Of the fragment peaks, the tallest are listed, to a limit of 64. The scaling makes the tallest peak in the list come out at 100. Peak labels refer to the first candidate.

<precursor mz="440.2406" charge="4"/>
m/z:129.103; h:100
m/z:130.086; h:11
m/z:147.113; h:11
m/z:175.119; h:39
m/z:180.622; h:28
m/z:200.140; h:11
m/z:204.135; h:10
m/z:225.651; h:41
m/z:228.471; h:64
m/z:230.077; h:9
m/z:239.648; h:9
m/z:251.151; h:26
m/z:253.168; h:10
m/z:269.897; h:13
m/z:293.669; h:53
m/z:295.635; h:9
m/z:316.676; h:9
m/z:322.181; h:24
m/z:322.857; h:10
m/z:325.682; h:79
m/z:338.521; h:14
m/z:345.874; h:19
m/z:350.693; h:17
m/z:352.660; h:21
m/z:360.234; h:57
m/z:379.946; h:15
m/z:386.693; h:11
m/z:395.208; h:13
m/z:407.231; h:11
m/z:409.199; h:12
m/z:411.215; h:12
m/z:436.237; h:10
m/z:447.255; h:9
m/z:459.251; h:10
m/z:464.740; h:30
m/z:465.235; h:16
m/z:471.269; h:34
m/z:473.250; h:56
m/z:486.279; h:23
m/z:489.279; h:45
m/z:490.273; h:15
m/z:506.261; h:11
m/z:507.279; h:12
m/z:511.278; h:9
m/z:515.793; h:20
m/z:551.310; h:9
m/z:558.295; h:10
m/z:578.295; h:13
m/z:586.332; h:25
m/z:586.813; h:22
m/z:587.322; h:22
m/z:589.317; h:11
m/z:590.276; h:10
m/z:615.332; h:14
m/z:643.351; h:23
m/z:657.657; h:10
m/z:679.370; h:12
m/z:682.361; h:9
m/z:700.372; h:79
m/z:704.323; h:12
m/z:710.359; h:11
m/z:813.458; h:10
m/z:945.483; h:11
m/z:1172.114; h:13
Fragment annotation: {"175.119": "y1 +R", "360.234": "y3 +GK", "180.622": "y3(2+)", "489.279": "y4 +E", "586.332": "y5 +P", "293.669": "y5(2+)", "643.351": "y6 +G", "322.181": "y6(2+)", "700.372": "y7 +G", "350.693": "y7(2+)", "813.458": "y8 +I", "407.231": "y8(2+)", "506.261": "y14(3+)", "379.946": "y14(4+)", "945.483": "b8", "473.250": "b8(2+)", "558.295": "b10(2+) +IG", "586.813": "b11(2+) +G", "471.269": "y4-H2O", "682.361": "y7-H2O", "464.740": "b8-NH3(2+)", "578.295": "b11-NH3(2+)", "230.077": "int. DN", "251.151": "int. LH"}
Ranking:
* KLHISHDNIGGPEGKR (99%)
Explained intensity: 47%; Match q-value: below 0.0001; From protein: Homeobox protein Hox-A5 (HOXA5, P20719); Residues: 182-197; Protein's organism: Homo sapiens; Measured neutral mass: 1756.933 Da

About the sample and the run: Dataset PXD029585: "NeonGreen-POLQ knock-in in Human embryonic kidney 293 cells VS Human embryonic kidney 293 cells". In terms of species, the sample is from Homo sapiens. Sample conditions: strain: HEK-293T; material: nuclear extract; extract: mNeonGreen-Trap immunoprecipitation. Proteins were digested with trypsin. MS2 spectra: HCD, acquired on Orbitrap Exploris 480.